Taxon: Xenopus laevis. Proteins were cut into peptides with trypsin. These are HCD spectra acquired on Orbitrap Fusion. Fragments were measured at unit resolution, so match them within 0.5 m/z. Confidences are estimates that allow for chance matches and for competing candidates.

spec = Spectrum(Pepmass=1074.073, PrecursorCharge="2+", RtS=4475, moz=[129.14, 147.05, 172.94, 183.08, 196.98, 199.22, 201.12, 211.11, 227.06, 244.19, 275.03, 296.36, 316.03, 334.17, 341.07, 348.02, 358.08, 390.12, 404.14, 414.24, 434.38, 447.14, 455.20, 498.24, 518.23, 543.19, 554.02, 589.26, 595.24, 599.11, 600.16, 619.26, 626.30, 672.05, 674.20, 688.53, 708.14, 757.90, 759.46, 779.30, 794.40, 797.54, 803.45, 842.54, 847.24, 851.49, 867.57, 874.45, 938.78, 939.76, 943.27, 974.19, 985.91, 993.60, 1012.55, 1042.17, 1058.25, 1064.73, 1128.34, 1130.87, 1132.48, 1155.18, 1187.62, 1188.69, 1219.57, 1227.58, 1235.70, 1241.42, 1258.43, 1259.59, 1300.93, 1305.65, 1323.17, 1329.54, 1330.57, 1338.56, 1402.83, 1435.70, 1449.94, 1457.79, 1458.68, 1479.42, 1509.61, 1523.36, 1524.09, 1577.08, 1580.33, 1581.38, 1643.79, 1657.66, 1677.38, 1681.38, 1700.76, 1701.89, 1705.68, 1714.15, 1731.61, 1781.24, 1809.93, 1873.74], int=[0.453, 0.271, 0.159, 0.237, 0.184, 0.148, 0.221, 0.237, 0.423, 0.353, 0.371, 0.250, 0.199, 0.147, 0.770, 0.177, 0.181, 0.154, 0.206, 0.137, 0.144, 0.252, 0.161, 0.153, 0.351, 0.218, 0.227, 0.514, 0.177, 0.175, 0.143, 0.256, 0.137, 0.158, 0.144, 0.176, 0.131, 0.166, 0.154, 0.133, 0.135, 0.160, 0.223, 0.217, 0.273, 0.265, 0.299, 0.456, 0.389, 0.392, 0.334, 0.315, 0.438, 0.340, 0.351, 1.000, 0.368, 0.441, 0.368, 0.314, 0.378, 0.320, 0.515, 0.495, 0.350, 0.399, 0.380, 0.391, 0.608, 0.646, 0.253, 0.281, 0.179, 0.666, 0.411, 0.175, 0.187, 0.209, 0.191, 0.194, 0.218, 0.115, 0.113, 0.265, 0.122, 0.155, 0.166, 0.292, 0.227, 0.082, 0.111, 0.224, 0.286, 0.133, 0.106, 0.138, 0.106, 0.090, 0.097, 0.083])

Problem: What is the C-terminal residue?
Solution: Residue: lysine (K).

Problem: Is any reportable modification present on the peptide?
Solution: Yes, the peptide bears oxidation on M4.

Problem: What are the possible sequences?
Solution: ISVM[Oxidation]GGEQAATVLATIAKDQK
Confidence in the match: firm, 99%

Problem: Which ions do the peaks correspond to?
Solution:
y1: 147.05
a2: 172.94
b2-H2O: 183.08
b2: 201.12
y2: 275.03
y3: 390.12
b4: 447.14
y4: 518.23
b6-H2O: 543.19
y5: 589.26
y7: 803.45
y8: 874.45
y19++: 974.19
p-H2O++: 1064.73
y11: 1187.62
y13: 1329.54
y13 iso1: 1330.57
y14: 1457.79
y14 iso1: 1458.68
y16: 1643.79
y17: 1700.76
y17 iso1: 1701.89

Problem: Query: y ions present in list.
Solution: y1, y2, y3, y4, y5, y7, y8, y11, y13, y14, y16, y17 and y19.

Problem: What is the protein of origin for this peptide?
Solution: Methylcrotonoyl-CoA carboxylase beta chain, mitochondrial (mccc2.S, A2VD97), residues 469 to 489; the same sequence is also encoded elsewhere (other genes: 2).